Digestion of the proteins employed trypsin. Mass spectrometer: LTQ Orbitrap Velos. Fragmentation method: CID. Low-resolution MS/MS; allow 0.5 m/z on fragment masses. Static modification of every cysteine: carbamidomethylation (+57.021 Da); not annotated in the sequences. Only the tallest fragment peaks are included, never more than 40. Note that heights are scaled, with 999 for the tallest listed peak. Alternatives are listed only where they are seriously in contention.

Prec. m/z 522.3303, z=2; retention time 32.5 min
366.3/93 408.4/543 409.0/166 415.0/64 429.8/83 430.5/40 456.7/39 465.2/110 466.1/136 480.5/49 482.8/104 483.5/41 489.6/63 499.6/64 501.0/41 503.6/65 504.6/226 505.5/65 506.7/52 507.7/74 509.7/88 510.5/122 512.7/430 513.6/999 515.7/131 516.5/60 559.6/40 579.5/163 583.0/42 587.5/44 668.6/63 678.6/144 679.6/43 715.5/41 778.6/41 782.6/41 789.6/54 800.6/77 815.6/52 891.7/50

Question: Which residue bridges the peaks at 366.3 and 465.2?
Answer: The gap equals 98.9 and corresponds to valine (V), which has a residue mass of 99.1.

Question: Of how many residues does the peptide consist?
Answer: 9 residues long.

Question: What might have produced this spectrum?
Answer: LDHVVTIIK[+6.0201]
Confidence in the match: firm, 99%

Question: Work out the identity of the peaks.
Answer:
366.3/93 [b3] 408.4/543 [y7++] 409.0/166 [n/a] 415.0/64 [n/a] 429.8/83 [n/a] 430.5/40 [n/a] 456.7/39 [n/a] 465.2/110 [b4] 466.1/136 [y8++] 480.5/49 [y4] 482.8/104 [n/a] 483.5/41 [n/a] 489.6/63 [n/a] 499.6/64 [n/a] 501.0/41 [n/a] 503.6/65 [n/a] 504.6/226 [n/a] 505.5/65 [n/a] 506.7/52 [n/a] 507.7/74 [n/a] 509.7/88 [n/a] 510.5/122 [n/a] 512.7/430 [n/a] 513.6/999 [prec-H2O++] 515.7/131 [n/a] 516.5/60 [n/a] 559.6/40 [n/a] 579.5/163 [y5] 583.0/42 [n/a] 587.5/44 [n/a] 668.6/63 [n/a] 678.6/144 [y6] 679.6/43 [y6 isotope] 715.5/41 [n/a] 778.6/41 [b7] 782.6/41 [n/a] 789.6/54 [n/a] 800.6/77 [n/a] 815.6/52 [y7] 891.7/50 [b8]

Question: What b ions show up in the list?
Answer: b3, b4, b7 and b8.